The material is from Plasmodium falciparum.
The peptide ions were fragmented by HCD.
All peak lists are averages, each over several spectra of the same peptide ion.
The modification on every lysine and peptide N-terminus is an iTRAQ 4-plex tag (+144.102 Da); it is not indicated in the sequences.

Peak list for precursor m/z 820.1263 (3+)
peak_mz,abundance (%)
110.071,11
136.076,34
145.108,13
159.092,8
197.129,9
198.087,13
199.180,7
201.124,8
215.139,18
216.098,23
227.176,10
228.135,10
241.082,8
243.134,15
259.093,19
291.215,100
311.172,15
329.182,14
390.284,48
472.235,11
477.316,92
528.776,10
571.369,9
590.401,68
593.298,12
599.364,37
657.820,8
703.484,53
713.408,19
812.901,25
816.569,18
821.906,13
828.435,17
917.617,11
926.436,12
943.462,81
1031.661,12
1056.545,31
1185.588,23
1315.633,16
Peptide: INNLNDDLEELNTLLLSVK (confidence 99%)
Mods: only the fixed ones | Chemical formula: C102[13C]6H184N26[15N]2O36 | Calculated mass: 2457.3570 Da | Explained intensity: 85%
Marked peaks: 291.215 is y1, 390.284 is y2, 477.316 is y3, 590.401 is y4, 703.484 is y5, 816.569 is y6, 917.617 is y7, 1031.661 is y8, 599.364 is b4, 713.408 is b5, 828.435 is b6, 943.462 is b7, 1056.545 is b8, 1185.588 is b9, 926.436 is b7-NH3, 571.369 is a4, 197.129 is int TL-H2O, 198.087 is int NT-H2O, 199.180 is int LL-CO, 201.124 is int LS, 215.139 is int TL, 216.098 is int NT, 227.176 is int LL, 228.135 is int NL, 241.082 is int EE-H2O, 243.134 is int LE, 259.093 is int EE, 311.172 is int LNT-H2O, 329.182 is int LNT, 145.108 is intact tag